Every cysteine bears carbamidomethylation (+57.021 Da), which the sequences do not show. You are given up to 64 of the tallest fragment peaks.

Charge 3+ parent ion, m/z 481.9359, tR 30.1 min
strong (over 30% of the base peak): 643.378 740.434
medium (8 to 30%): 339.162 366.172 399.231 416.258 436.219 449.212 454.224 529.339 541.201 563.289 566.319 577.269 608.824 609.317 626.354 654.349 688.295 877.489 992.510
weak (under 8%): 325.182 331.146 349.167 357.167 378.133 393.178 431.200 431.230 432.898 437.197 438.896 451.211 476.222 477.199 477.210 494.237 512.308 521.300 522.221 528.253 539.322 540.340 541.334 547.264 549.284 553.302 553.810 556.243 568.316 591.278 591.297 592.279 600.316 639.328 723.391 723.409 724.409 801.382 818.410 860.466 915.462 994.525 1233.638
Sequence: LPQLDHPNLIQR
Conf.: high
Molecular formula: C64H106N20O18
Theoretical neutral mass: 1442.7994 Da
Precursor mass error: -9.4 ppm
Explained intensity: 55%
Residues the ladder does not order: L1-P2, I10-R12
Fragment ions: 325.182 int PNL, 366.172 int LDH, 399.231 y3-NH3, 416.258 y3, 454.224 int PQLD, 512.308 y4-NH3, 529.339 y4, 553.302 y9(2+), 566.319 int PNLIQ, 591.278 int PQLDH, 608.824 y10-NH3(2+), 626.354 y5-NH3, 643.378 y5, 723.409 y6-NH3, 740.434 y6, 860.466 y7-NH3, 877.489 y7, 915.462 b8, 992.510 y8, 1233.638 y10

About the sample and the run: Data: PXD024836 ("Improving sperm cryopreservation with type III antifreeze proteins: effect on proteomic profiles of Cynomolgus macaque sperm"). The study asks how antifreeze protein III (AFP III) protects cynomolgus macaque sperm during cryopreservation. Sperm proteomes of three groups were compared: fresh sperm, sperm frozen-thawed without AFP III, and sperm frozen-thawed with 0.1 µg/ml AFP III. Experimental condition: organism: Macaca fascicularis; material: sperm. The protein sample was treated with trypsin for digestion. MS/MS acquired on timsTOF Pro.